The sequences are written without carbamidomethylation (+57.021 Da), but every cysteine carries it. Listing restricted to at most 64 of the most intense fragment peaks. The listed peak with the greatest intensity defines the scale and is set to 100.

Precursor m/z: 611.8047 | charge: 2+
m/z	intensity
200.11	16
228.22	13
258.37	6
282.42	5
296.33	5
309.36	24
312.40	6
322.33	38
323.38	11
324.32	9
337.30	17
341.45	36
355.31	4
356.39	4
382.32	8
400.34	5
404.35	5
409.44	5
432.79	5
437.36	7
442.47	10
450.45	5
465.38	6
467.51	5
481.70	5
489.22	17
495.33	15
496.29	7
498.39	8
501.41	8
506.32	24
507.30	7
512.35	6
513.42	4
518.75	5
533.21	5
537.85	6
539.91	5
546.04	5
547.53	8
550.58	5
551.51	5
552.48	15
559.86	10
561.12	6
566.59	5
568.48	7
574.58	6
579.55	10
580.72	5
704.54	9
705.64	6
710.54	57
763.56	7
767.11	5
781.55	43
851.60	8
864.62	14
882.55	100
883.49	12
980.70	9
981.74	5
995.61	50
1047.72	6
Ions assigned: 228.22 b2 | 322.33 y2 | 341.45 b3 | 437.36 y3 | 442.47 b4 | 498.39 y9^2 | 552.48 y4 | 710.54 y6 | 763.56 y7-H2O | 781.55 y7 | 864.62 y8-H2O | 882.55 y8 | 883.49 y8 isotope | 995.61 y9
Sequence: NLITATGDDFR, probability 0.99
Chemical formula: C52H83N15O19
Explained intensity: 51%
Cleavages seen: 7 of 10
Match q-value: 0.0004
Species: Drosophila melanogaster
Precursor neutral mass: 1221.595 Da
Residues the ladder does not order: N1-L2, T6-G7, F10-R11

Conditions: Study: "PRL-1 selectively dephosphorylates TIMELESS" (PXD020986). In terms of species, the sample is from Drosophila melanogaster. The sample: strain: S2; material: cells, immunoprecipitated gel band. Enzyme: trypsin. The instrument was LTQ Orbitrap Elite, and the fragmentation method was CID. Fragment masses are of low resolution, good to about 0.5 m/z.